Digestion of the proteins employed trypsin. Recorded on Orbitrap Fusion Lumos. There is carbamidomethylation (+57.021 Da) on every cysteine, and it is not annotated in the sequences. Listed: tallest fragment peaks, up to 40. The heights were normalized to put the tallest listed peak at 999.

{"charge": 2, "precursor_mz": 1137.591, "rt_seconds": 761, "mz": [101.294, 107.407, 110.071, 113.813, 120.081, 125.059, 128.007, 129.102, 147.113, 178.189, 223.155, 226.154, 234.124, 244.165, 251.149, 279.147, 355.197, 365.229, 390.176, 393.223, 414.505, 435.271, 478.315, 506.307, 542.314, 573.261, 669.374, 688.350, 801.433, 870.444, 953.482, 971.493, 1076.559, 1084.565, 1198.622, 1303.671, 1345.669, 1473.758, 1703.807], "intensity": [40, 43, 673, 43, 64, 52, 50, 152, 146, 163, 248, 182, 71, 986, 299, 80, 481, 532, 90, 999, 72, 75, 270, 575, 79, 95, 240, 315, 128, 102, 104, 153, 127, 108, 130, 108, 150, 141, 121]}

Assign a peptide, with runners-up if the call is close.
AALHLYSNTLNFQISEVEPK - 0.99

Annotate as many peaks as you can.
- immonium H, 110.071
- immonium F, 120.081
- y1-H2O, 129.102
- y1, 147.113
- internal-LH-CO, 223.155
- y2-H2O, 226.154
- y2, 244.165
- internal-LH, 251.149
- y3-H2O, 355.197
- a4, 365.229
- internal-NFQ, 390.176
- b4, 393.223
- internal-ALHL, 435.271
- a5, 478.315
- b5, 506.307
- b6, 669.374
- y6, 688.350
- y7, 801.433
- b8, 870.444
- b9-H2O, 953.482
- b9, 971.493
- y9, 1076.559
- b11, 1198.622

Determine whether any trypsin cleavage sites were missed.
No missed cleavages.